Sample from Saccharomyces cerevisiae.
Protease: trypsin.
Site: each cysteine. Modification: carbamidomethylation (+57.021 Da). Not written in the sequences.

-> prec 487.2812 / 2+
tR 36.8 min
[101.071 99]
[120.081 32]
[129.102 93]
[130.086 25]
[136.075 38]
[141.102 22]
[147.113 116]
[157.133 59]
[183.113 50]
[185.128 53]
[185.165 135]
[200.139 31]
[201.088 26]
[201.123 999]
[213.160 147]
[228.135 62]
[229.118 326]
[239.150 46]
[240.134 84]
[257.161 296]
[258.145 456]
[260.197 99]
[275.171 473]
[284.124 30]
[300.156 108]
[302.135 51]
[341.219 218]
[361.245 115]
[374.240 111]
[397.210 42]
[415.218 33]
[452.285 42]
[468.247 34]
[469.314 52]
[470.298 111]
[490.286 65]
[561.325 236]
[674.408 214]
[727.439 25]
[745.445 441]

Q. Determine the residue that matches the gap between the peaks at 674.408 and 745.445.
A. For a gap of 71.037, the match is alanine (A), with residue mass 71.037.

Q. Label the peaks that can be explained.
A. 147.113 = y1 +K, 260.197 = y2 +L, 361.245 = y3 +T, 490.286 = y4 +E, 561.325 = y5 +A, 674.408 = y6 +L, 745.445 = y7 +A, 229.118 = b2 +DL, 300.156 = b3 +A, 129.102 = y1-H2O, 130.086 = y1-NH3, 727.439 = y7-H2O, 201.123 = a2, 157.133 = internal LA-CO, 185.128 = internal LA, 201.088 = internal AE, 284.124 = internal AET-H2O, 302.135 = internal AET, 415.218 = internal LAET

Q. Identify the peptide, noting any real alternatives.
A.
1) DLALAETLK | very strong, 99%

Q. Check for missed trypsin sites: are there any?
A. None present.